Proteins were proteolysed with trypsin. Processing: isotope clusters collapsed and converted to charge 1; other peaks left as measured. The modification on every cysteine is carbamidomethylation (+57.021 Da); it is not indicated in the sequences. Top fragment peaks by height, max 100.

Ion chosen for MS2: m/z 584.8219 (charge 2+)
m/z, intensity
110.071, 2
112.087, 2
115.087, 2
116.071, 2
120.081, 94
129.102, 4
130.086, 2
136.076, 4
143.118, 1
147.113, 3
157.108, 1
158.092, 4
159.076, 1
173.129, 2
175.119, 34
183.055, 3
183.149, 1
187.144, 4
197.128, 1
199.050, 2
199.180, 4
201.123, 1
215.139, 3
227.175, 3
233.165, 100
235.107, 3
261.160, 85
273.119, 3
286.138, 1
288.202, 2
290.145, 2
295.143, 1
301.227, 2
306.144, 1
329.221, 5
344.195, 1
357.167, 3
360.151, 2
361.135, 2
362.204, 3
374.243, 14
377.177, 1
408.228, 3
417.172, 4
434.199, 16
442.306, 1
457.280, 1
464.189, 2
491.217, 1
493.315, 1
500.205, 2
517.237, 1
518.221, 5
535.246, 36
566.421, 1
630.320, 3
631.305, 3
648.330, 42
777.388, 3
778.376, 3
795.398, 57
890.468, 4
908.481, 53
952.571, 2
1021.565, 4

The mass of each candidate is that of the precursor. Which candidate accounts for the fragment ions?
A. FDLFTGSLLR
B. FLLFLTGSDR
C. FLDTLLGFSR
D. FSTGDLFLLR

B. Matching b and y ions: 3 for A, 11 for B, 4 for C and 4 for D.

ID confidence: very high
Fragment annotation: 112.09 is imm(R-NH3), 120.08 is imm(F), 157.11 is y1-H2O, 158.09 is y1-NH3, 159.08 is int TG, 175.12 is y1, 187.14 is int LT-CO, 197.13 is int LT-H2O, 199.18 is int LL-CO, 215.14 is int LT, 227.18 is int LL, 233.17 is a2, 261.16 is b2, 273.12 is y2-NH3, 290.15 is y2, 344.20 is int FLT-H2O, 360.15 is y3-NH3, 361.14 is int TGSD, 362.20 is int FLT, 374.24 is b3, 377.18 is y3, 417.17 is y4-NH3, 434.20 is y4, 517.24 is y5-H2O, 518.22 is y5-NH3, 535.25 is y5, 630.32 is y6-H2O, 631.31 is y6-NH3, 648.33 is y6, 777.39 is y7-H2O, 778.38 is y7-NH3, 795.40 is y7, 890.47 is y8-H2O, 908.48 is y8, 1021.57 is y9